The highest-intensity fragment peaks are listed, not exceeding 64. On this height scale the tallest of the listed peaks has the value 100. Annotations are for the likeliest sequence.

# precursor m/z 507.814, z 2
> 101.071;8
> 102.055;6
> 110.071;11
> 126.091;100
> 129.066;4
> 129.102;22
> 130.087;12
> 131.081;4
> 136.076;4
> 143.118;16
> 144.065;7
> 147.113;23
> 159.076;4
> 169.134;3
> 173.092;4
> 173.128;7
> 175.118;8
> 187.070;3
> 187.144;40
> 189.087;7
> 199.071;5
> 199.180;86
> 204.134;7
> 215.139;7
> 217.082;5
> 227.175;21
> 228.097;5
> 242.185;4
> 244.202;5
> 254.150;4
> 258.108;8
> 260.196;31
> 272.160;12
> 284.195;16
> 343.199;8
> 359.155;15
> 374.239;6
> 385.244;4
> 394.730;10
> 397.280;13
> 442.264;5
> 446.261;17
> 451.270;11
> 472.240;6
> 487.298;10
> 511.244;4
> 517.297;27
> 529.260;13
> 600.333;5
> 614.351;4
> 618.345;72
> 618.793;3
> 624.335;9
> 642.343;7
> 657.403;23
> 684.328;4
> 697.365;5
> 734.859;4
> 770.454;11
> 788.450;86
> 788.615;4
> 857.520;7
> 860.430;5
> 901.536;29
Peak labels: [(147.113, "y1 +K"), (260.196, "y2 +I"), (446.261, "y4 +GE"), (517.297, "y5 +A"), (618.345, "y6 +T"), (788.450, "y7 +K[Acetyl]"), (394.730, "y7(2+)"), (901.536, "y8 +L"), (451.270, "y8(2+)"), (227.175, "b2 +IL"), (397.280, "b3 +K[Acetyl]"), (129.102, "y1-H2O"), (130.087, "y1-NH3"), (242.185, "y2-H2O"), (600.333, "y6-H2O"), (442.264, "y8-H2O(2+)"), (199.180, "a2"), (101.071, "int. AG-CO"), (129.066, "int. AG"), (159.076, "int. GE-CO"), (173.092, "int. TA"), (187.070, "int. GE"), (254.150, "int. K[Acetyl]T-H2O"), (258.108, "int. AGE"), (272.160, "int. K[Acetyl]T"), (284.195, "int. LK[Acetyl]"), (343.199, "int. K[Acetyl]TA"), (359.155, "int. TAGE"), (385.244, "int. LK[Acetyl]T"), (102.055, "immonium E"), (126.091, "immonium K(ac)-NH3"), (143.118, "immonium K(ac)")]
First choice: ILK[Acetyl]TAGEIK
Estimated confidence: 99%
Mods: acetylation on K3
Molecular formula: C46H83N11O14
Monoisotopic mass: 1013.6121 Da
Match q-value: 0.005
Neutral mass: 1013.613 Da
Residues the ladder does not order: G6-E7

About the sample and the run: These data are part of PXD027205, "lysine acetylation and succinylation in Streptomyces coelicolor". Biological source: Streptomyces coelicolor. Experimental condition: strain: M145; material: mycelium cells; medium: TSB with 50 mM glucose; time: log phase, 2 days. Cleaved with trypsin. Instrument: Q Exactive HF-X, HCD.